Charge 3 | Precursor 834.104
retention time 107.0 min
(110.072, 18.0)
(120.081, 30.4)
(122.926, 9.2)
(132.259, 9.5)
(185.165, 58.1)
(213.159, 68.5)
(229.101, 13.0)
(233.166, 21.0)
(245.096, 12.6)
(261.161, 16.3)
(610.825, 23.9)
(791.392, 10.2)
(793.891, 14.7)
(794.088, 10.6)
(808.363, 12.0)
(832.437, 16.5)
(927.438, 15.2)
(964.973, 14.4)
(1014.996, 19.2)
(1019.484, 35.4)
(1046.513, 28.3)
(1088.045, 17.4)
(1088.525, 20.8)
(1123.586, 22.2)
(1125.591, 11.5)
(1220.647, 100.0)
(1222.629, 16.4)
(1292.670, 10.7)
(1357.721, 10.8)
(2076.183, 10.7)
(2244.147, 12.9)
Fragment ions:
* 1220.647 = y10
* 213.159 = b2
* 185.165 = a2
* 120.081 = imm. F
* 610.825 = y10^2
* 1123.586 = y9
* 233.166 = int. IF-CO
* 110.072 = imm. H
* 1088.045 = y18^2
* 261.161 = int. IF
* 793.891 = y13^2
* 964.973 = y16^2
* 1125.591 = b10-H2O
* 1357.721 = y11
Leading candidate: LVIFVNDINDHPPVFSQQVYR
Confidence in the match: good
Modified residues: none
Chemical formula: C116H174N30O32
Calculated monoisotopic mass: 2499.2910 Da
Share of listed intensity explained: 62%
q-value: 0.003
From protein: Protocadherin Fat 4 (FAT4, Q6V0I7)
Position in protein: 461-481
Species: Homo sapiens
Measured neutral mass: 2499.290 Da

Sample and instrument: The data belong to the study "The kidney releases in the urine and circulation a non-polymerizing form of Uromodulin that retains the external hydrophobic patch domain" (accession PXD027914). Source species: Homo sapiens. Sample conditions: material: urine; method: Orbitrap Exploris 480, FAIMS 3 compensation voltages, 180 min gradient. Proteins were proteolysed with trypsin. Peptides were fragmented with HCD.